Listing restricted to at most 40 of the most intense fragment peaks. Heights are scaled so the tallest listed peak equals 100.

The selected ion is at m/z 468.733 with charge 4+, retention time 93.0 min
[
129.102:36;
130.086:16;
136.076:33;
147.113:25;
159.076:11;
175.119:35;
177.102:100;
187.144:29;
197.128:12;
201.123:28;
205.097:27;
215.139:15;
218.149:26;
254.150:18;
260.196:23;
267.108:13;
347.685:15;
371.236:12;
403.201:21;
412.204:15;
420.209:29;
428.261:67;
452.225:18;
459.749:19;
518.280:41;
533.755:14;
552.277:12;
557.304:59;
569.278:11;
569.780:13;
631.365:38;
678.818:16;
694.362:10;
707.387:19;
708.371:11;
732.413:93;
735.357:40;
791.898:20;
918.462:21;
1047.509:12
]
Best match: MGTLIDRFDEHEGPVR
Estimated probability: 0.99
Mods: none
Chemical formula: C80H126N24O26S
Explained intensity: 31%
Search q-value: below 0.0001
What each peak is:
428.261	y4
557.304	y5
735.357	y12²⁺
175.119	y1
403.201	b4
791.898	y13²⁺
254.150	internal-GPV
678.818	y11²⁺
347.685	y6²⁺
412.204	y7²⁺
371.236	y3
694.362	y6

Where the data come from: Sample organism: Arabidopsis thaliana. Experimental condition: material: seedlings; time: 8 days growth, 6 h biotin labelling; medium: liquid medium; extract: streptavidin-purified biotinylated proteins, on-bead trypsin digest. The digest was prepared with trypsin. Data were collected on Q Exactive Plus.